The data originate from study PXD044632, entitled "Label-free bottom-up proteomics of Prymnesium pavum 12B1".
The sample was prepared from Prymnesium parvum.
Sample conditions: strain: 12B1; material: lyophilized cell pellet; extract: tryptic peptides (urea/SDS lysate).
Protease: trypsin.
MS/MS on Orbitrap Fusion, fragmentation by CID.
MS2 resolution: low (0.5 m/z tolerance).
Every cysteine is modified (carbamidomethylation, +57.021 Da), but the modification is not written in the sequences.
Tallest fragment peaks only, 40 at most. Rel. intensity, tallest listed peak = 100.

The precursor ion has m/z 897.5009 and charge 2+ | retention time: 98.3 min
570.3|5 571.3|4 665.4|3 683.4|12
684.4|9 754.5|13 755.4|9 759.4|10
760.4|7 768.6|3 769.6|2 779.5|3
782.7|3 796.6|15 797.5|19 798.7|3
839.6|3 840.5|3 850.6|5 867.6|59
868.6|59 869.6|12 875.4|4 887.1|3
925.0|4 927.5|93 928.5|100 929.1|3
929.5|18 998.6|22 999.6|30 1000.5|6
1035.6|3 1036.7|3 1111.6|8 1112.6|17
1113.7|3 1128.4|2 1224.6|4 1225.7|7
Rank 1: EILDVILAPAPSGGSGVAK (0.90)
Chemical formula: C80H136N20O26
Precursor mass error: -3.5 ppm
Share of listed intensity explained: 40%
Bond coverage: 5 of 18
Protein: NAD(P) transhydrogenase, mitochondrial (AB1Y20_001722, A0AB34K939)
Neutral mass: 1792.987 Da
Order not fixed by the main ion series: E1-V5, P9-A10, P11-K19
Peak identities:
570.3: b5
665.4: b6-H2O
683.4: b6
759.4: y9
768.6: a7
796.6: b7
839.6: a8
867.6: b8
927.5: y11
998.6: y12
1035.6: b10
1111.6: y13